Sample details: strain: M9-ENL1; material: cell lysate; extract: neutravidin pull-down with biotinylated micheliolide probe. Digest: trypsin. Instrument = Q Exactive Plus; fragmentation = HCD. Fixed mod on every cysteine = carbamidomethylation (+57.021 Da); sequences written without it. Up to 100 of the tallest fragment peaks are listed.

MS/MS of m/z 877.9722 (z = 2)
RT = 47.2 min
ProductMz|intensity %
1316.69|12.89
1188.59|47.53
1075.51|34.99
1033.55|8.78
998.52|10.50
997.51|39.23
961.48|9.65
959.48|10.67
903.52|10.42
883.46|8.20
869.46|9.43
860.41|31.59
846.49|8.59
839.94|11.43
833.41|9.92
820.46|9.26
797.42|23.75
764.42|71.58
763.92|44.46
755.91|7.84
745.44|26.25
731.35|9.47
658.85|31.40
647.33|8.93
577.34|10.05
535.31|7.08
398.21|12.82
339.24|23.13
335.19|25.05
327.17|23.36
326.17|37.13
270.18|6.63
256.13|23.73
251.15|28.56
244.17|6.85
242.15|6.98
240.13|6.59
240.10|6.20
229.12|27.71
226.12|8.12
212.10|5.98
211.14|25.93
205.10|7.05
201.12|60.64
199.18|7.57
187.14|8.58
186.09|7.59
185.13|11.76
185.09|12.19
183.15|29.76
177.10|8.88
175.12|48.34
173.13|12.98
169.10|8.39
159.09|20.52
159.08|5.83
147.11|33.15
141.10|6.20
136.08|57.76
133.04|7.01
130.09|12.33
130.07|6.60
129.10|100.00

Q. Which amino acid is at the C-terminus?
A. Arginine, i.e. R.

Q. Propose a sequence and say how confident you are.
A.
  DLPIKLNQWCNVVR [99%]

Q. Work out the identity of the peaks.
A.
133.04 imm(C(cam))
159.09 imm(W)
175.12 y1
201.12 a2
229.12 b2
326.17 b3
339.24 internal PIK
647.33 y5
658.85 y10++
763.92 y12++
764.42 y12++ M+1
820.46 y13++
833.41 y6
869.46 precursor-NH3++
961.48 y7
1075.51 y8
1188.59 y9
1316.69 y10

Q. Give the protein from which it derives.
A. Bifunctional glutamate/proline--tRNA ligase (EPRS1, P07814), residues 1139 to 1152.

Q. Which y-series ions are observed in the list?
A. y1, y5, y6, y7, y8, y9, y10, y12 and y13.

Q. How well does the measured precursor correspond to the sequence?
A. The calculated m/z equals 877.9722; accordingly, the error equals 0.0 ppm.